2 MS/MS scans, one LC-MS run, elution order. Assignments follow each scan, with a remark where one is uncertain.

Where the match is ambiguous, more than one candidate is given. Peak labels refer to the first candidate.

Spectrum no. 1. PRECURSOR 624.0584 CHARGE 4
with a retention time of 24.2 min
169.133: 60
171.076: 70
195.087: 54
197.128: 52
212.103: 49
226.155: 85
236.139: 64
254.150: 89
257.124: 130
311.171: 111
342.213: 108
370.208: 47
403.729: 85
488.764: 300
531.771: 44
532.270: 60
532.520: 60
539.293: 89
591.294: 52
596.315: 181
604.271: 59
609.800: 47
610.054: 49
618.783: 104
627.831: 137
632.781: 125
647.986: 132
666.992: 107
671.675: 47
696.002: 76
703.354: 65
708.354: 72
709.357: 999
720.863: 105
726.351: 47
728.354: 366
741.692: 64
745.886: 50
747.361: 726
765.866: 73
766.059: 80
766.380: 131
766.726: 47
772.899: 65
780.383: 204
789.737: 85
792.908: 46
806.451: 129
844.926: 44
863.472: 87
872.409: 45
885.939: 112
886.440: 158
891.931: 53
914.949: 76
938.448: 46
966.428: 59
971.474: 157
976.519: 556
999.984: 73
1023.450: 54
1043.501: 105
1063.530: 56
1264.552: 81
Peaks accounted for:
ion	m/z
y5+	539.293
y6+ +G	596.315
y8+ +PI	806.451
y8++	403.729
y9+ +G	863.472
y10+ +P[Oxidation]	976.519
y10++	488.764
y15++	708.354
y16++ +D	765.866
y19++ +P[Oxidation]GK	914.949
y20++ +P[Oxidation]	971.474
y20+++	647.986
y21++ +G	999.984
y21+++	666.992
y22++ +S	1043.501
y22+++	696.002
y23+++ +P	728.354
y24+++ +G	747.361
y25+++ +V	780.383
y26++++ +P	609.800
b3+ +GPV	254.150
b4+ +G	311.171
b3-H2O+	236.139
a3+	226.155
internal-PV-CO	169.133
internal-GP[Oxidation]	171.076
internal-GH	195.087
internal-PV	197.128
y26++++ iso1	610.054
First choice: GPVGPSGP[Oxidation]P[Oxidation]GKDGTSGHP[Oxidation]GPIGPP[Oxidation]GPR
Match confidence: leaning
Not ruled out: nothing close
Observed mass: 2492.204 Da

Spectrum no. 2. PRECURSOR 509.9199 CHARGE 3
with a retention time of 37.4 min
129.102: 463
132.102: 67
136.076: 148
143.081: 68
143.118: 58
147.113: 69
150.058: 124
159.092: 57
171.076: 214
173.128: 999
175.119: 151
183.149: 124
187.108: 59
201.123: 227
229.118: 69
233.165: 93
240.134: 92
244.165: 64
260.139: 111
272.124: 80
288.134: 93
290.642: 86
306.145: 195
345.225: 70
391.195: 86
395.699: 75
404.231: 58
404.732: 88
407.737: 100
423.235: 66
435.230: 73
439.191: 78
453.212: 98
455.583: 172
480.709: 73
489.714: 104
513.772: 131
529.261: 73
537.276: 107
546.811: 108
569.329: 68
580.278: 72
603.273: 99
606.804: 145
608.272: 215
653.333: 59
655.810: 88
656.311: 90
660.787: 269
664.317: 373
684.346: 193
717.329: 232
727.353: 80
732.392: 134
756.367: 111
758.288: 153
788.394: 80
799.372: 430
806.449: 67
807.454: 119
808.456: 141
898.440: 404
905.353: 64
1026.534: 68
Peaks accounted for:
ion	m/z
y1+ +R	175.119
y3+ +TF	423.235
y4+ +N	537.276
y5+ +F	684.346
y6+ +D	799.372
y7+ +V	898.440
y8+ +K	1026.534
y8++	513.772
y10++ +GE	606.804
y11++ +D	664.317
b2+ +SL	201.123
y4-H2O++	260.139
y11-NH3++	655.810
a2+	173.128
y11-NH3++ iso1	656.311
First choice: SLDGEKVDFNTFR
Match confidence: confident
Not ruled out: nothing close
Matched intensity: 40%
Protein match: Glutathione peroxidase 2 (GPX2, P18283)
Observed mass: 1526.738 Da

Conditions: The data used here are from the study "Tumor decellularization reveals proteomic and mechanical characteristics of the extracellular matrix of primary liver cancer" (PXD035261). The sample originates from Homo sapiens. The study characterizes the extracellular matrix of primary liver cancers (hepatocellular carcinoma and cholangiocarcinoma) by decellularizing tumor and adjacent liver tissue and profiling the matrix proteome, alongside mechanical testing. Tumor and adjacent non-tumor matrix scaffolds from patients were analyzed by label-free proteomics, some with repeat injections. The protein sample was treated with trypsin for digestion. Mass spectrometer Orbitrap Fusion Lumos, fragmentation HCD.